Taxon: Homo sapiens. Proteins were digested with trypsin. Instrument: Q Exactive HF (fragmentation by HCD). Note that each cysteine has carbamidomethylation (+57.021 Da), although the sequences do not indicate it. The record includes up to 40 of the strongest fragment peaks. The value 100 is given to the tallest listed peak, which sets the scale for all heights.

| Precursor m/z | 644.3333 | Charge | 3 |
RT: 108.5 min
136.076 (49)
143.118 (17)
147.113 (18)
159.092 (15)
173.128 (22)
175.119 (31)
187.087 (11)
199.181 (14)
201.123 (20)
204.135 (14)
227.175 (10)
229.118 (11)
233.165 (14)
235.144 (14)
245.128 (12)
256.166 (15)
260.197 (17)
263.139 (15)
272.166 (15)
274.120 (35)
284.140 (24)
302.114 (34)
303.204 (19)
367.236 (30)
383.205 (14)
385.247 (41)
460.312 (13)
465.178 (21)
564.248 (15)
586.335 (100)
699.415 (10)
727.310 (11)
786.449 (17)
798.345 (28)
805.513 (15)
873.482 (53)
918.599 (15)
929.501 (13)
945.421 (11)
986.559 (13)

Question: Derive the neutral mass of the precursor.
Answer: The neutral mass is 1929.978 Da, from (m/z − 1.00728) × 3.

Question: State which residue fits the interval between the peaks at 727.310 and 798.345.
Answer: The gap equals 71.035 and corresponds to alanine (A), which has a residue mass of 71.037.

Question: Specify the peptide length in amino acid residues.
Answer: 16 residues in total.

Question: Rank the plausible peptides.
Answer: DWYVYAFLSSLPWVGK (confident, 99%)

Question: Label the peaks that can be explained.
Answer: 136.076 = imm(Y) | 147.113 = y1 | 159.092 = imm(W) | 173.128 = internal LS-CO | 201.123 = internal LS | 204.135 = y2 | 235.144 = internal YV-CO | 263.139 = internal YV | 274.120 = a2 | 284.140 = internal PW | 302.114 = b2 | 303.204 = y3 | 383.205 = internal PWV | 465.178 = b3 | 564.248 = b4 | 586.335 = y5 | 699.415 = y6 | 727.310 = b5 | 786.449 = y7 | 798.345 = b6 | 873.482 = y8 | 945.421 = b7 | 986.559 = y9

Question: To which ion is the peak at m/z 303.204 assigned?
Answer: m/z 303.204 = y3; the last 3 residues (VGK), charge 1+.

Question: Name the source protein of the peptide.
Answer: Nuclear cap-binding protein subunit 1 (NCBP1, Q09161), residues 167 to 182.

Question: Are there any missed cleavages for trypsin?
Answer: The peptide contains none.

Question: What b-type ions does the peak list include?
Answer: b2, b3, b4, b5, b6 and b7.